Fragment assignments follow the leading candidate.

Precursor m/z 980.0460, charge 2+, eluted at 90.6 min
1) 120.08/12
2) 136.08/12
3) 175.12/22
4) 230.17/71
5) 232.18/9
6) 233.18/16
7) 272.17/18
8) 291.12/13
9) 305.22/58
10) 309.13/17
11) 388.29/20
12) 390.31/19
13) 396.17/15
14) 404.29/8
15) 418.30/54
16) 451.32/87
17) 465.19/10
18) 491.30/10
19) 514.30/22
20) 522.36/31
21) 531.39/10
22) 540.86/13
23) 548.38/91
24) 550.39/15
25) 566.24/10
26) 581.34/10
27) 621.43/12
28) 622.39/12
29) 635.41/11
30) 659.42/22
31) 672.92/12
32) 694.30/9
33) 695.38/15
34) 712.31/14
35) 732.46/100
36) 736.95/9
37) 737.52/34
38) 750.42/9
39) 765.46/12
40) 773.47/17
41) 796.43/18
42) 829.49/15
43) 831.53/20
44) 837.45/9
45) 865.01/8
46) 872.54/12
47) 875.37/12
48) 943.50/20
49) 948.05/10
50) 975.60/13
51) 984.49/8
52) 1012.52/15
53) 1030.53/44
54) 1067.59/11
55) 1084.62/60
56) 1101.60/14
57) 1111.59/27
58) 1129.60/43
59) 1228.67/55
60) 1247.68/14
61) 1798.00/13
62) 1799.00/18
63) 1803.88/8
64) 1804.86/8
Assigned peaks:
451.32 y1
305.22 whole tag
550.39 y2
975.60 y6
621.43 y3
491.30 b1
948.05 precursor-CH4SO^2+
837.45 b5
750.42 b4
984.49 b6
Peptide candidates:
* (+304.21)-WTSASM(+15.99)PWAAVK(+304.21) [90%]
Elemental formula: C78[13C]14H141N17[15N]4O23S; Theoretical neutral mass: 1958.0581 Da; Precursor error: +9.9 ppm; Matched intensity: 16%; Cleavages seen: 7 of 11; Source protein: Isoaspartyl peptidase/L-asparaginase (Asrgl1, Q8C0M9); Organism: Mus musculus; Measured neutral mass: 1958.077 Da; Stretches of unproven order: T2-A4, P7-A9

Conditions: Sample source (organism): Mus musculus. Conditions of this sample: run type: fraction series; material: neocortex; fraction: basic pH fraction 30. The sample was digested using trypsin. Peptides were fragmented with HCD and the spectra were recorded on Orbitrap Exploris 480.